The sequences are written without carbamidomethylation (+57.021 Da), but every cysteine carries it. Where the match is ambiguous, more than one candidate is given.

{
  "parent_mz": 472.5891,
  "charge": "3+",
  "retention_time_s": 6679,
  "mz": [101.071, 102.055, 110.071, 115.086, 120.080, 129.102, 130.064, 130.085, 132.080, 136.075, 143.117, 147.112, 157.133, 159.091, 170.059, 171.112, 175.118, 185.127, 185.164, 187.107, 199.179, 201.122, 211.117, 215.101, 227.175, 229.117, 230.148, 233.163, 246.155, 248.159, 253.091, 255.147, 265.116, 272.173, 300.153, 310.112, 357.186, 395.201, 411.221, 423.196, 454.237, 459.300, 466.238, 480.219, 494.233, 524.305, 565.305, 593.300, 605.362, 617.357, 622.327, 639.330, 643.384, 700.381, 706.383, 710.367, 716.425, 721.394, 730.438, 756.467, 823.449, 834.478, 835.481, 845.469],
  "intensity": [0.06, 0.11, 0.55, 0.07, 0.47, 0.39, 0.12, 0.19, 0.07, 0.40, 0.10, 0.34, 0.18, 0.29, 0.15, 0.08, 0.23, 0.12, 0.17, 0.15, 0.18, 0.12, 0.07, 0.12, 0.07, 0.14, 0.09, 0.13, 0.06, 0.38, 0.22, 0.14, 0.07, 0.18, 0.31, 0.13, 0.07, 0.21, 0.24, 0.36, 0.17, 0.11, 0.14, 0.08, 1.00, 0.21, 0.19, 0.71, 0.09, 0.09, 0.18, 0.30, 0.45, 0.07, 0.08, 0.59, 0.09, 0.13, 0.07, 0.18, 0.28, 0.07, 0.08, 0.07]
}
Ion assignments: 147.112 -> y1 +K, 248.159 -> y2 +T, 411.221 -> y3 +Y, 524.305 -> y4 +L, 639.330 -> y5 +D, 710.367 -> y6 +A, 823.449 -> y7 +L, 253.091 -> b2 +HD, 310.112 -> b3 +G, 423.196 -> b4 +I, 494.233 -> b5 +A, 593.300 -> b6 +V, 706.383 -> b7 +L, 129.102 -> y1-H2O, 130.085 -> y1-NH3, 230.148 -> y2-H2O, 395.201 -> a4, 466.238 -> a5, 565.305 -> a6, 143.117 -> internal GI-CO, 157.133 -> internal IA-CO, 171.112 -> internal GI, 185.127 -> internal IA, 201.122 -> internal DL-CO, 229.117 -> internal DL, 265.116 -> internal YT, 300.153 -> internal LAD, 110.071 -> imm(H), 136.075 -> imm(Y)
Candidates:
- HDGIAVLADLYTK, very high, 99%
Chemical formula: C64H102N16O20 | Precursor error: -0.1 ppm | Backbone bonds with an ion: 11 of 12 | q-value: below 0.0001 | Organism: Sparus aurata | Precursor neutral mass: 1414.745 Da | Residues the ladder does not order: H1-D2
Looks chimeric with: AREPPALDVVIFDGVRK (4+, m/z 471.27): 357.186 -> b3, 454.237 -> b4, 459.300 -> y4, 622.327 -> b6, 721.394 -> y6, 834.478 -> y7

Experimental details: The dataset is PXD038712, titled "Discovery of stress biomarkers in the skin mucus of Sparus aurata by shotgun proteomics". This sample is of Sparus aurata origin. Conditions of this sample: material: skin mucus; treatment: hypoxia. Cleaved with trypsin. The instrument was Q Exactive.